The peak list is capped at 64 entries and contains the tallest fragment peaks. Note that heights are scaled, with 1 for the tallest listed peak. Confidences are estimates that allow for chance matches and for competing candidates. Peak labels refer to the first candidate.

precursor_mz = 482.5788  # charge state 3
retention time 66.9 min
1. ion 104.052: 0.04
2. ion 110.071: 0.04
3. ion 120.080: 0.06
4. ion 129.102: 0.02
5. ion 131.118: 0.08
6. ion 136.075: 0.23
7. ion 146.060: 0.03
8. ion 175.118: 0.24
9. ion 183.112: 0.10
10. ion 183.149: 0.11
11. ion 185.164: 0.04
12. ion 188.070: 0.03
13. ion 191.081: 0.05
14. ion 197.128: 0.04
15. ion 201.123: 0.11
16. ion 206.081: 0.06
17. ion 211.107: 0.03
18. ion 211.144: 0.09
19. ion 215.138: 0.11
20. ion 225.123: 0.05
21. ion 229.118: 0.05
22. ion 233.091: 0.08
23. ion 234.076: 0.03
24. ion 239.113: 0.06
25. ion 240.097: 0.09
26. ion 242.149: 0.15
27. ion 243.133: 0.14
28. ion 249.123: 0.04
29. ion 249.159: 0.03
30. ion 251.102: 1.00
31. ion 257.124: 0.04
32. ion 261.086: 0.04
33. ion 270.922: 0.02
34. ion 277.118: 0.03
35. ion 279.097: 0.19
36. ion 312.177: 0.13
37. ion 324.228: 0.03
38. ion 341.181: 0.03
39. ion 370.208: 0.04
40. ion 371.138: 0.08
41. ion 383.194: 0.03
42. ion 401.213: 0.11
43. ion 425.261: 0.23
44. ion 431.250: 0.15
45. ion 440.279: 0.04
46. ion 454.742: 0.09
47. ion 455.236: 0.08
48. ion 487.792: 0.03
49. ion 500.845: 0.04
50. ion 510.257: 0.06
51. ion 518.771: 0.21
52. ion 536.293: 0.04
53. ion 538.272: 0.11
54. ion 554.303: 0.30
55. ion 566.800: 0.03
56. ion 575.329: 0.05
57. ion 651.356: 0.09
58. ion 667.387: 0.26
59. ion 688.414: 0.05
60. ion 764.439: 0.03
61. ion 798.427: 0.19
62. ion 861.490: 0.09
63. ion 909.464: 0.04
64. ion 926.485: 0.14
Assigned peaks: no assignments
First choice: no reliable match
Neutral mass: 1444.715 Da

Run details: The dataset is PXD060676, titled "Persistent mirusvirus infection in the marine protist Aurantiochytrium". The study asks whether two mirusvirus-like genomic elements in the marine protist Aurantiochytrium limacinum, an episome (AurliV-1) and a chromosomal integrant (AurliV-2), are expressed and produce virions. Proteomes of cells grown in standard medium and under starvation were compared by label-free DDA and DIA LC-MS/MS to detect and quantify viral proteins. Cleaved with trypsin. For these measurements the instrument was Orbitrap Fusion Lumos and fragmentation was done by HCD.